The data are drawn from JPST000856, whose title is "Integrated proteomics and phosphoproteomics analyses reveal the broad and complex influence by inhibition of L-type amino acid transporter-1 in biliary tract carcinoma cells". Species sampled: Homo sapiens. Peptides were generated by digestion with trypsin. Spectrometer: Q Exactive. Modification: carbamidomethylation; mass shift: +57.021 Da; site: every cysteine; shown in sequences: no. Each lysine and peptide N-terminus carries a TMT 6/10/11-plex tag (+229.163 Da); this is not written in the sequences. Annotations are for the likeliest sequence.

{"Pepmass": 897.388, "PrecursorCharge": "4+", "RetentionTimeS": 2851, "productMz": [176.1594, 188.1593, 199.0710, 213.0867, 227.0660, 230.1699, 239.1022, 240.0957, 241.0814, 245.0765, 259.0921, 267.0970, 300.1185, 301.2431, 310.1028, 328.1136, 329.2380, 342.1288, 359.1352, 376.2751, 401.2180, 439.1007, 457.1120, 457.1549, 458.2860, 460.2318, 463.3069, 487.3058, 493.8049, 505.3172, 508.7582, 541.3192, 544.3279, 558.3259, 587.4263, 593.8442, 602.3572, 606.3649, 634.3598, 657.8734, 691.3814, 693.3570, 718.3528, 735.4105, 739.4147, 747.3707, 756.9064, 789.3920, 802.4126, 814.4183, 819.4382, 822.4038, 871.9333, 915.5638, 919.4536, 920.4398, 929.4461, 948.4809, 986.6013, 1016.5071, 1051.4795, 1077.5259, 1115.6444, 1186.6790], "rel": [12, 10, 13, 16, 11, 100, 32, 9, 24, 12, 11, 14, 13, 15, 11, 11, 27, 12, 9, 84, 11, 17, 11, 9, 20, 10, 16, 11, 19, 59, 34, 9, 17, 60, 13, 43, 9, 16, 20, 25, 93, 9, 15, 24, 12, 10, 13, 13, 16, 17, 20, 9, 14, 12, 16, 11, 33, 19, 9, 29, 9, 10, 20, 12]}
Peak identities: 376.2751 [y1] | 505.3172 [y2] | 634.3598 [y3] | 691.3814 [y4] | 819.4382 [y5] | 948.4809 [y6] | 1077.5259 [y7] | 587.4263 [b1] | 915.5638 [b4] | 458.2860 [b4^2+] | 986.6013 [b5] | 493.8049 [b5^2+] | 1115.6444 [b6] | 558.3259 [b6^2+] | 1186.6790 [b7] | 593.8442 [b7^2+] | 657.8734 [b8^2+] | 487.3058 [y2-18] | 802.4126 [y5-17] | 401.2180 [y5-18^2+] | 756.9064 [b10-98^2+] | 814.4183 [b11-98^2+] | 871.9333 [b12-98^2+] | 929.4461 [b13-98^2+] | 1051.4795 [b15-98^2+] | 227.0660 [ED-18 internal] | 241.0814 [EE-18 internal] | 245.0765 [ED internal] | 259.0921 [EE internal] | 230.1699 [cleaved tag]
Interpretation: KAQEAEAQS[Phospho]EDDDEDT[Phospho]EEEQGEEK, 90%
Modified residues: phosphorylation on S9 and phosphorylation on T16
Monoisotopic mass: 3585.5013 Da
Intensity explained: 62%
Backbone bonds with an ion: 13 of 23
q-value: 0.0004
Order taken from the database: A2-E4, S9-E17